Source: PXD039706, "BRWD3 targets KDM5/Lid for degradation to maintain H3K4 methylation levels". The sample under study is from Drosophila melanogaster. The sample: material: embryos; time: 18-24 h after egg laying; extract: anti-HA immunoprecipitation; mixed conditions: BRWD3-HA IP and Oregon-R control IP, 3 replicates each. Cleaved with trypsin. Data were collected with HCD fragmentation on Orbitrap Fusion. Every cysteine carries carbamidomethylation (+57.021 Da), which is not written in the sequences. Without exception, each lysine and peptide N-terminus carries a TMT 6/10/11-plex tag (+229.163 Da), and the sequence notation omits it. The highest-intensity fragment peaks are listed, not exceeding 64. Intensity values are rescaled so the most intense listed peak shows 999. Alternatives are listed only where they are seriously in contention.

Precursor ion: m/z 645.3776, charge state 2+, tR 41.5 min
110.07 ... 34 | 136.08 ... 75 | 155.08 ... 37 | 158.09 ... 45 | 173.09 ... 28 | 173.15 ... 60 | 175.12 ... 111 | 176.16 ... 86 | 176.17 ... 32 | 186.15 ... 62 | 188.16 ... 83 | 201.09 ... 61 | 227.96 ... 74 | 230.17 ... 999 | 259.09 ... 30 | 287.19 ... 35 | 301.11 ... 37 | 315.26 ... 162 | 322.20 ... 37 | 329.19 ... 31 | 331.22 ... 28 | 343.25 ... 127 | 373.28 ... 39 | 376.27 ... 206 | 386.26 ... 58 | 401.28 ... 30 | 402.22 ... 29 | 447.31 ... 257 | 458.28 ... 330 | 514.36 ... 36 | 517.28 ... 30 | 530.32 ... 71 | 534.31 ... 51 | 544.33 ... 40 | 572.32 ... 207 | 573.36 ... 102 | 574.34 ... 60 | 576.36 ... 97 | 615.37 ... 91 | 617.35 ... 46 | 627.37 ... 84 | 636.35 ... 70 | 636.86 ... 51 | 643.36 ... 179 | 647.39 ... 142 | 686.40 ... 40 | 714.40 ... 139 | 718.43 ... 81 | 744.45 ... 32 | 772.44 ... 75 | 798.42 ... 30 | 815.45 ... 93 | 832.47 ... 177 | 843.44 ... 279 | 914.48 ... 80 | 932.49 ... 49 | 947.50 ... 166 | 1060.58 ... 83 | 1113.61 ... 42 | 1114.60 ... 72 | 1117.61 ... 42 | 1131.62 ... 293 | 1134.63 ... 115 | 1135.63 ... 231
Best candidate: IDNAAEAK, probability 99%
Modified residues: only the fixed ones
Elemental formula: C50[13C]8H98N12[15N]2O18
Theoretical neutral mass: 1288.7393 Da
Mass error: +1.1 ppm
Intensity explained: 61%
Bond coverage: 7 of 7
Protein: Hulk, isoform F (hlk, E1JGY6)
Position in protein: 647-654
Organism: Drosophila melanogaster
Stretches of unproven order: none
Identified fragments:
110.07 ... 34 ? | 136.08 ... 75 ? | 155.08 ... 37 ? | 158.09 ... 45 ? | 173.09 ... 28 int(AE-CO) | 173.15 ... 60 ? | 175.12 ... 111 ? | 176.16 ... 86 ? | 176.17 ... 32 ? | 186.15 ... 62 ? | 188.16 ... 83 ? | 201.09 ... 61 int(AE) | 227.96 ... 74 ? | 230.17 ... 999 cleaved tag | 259.09 ... 30 ? | 287.19 ... 35 ? | 301.11 ... 37 int(DNA) | 315.26 ... 162 a(1) | 322.20 ... 37 ? | 329.19 ... 31 ? | 331.22 ... 28 ? | 343.25 ... 127 b(1) | 373.28 ... 39 ? | 376.27 ... 206 y(1) | 386.26 ... 58 ? | 401.28 ... 30 ? | 402.22 ... 29 ? | 447.31 ... 257 y(2) | 458.28 ... 330 b(2) | 514.36 ... 36 ? | 517.28 ... 30 ? | 530.32 ... 71 ? | 534.31 ... 51 ? | 544.33 ... 40 a(3) | 572.32 ... 207 b(3) | 573.36 ... 102 ? | 574.34 ... 60 ? | 576.36 ... 97 y(3) | 615.37 ... 91 a(4) | 617.35 ... 46 ? | 627.37 ... 84 ? | 636.35 ... 70 ? | 636.86 ... 51 prec-NH3^2 | 643.36 ... 179 b(4) | 647.39 ... 142 y(4) | 686.40 ... 40 a(5) | 714.40 ... 139 b(5) | 718.43 ... 81 y(5) | 744.45 ... 32 ? | 772.44 ... 75 ? | 798.42 ... 30 ? | 815.45 ... 93 y(6)-NH3 | 832.47 ... 177 y(6) | 843.44 ... 279 b(6) | 914.48 ... 80 b(7) | 932.49 ... 49 ? | 947.50 ... 166 y(7) | 1060.58 ... 83 ? | 1113.61 ... 42 ? | 1114.60 ... 72 ? | 1117.61 ... 42 ? | 1131.62 ... 293 ? | 1134.63 ... 115 ? | 1135.63 ... 231 ?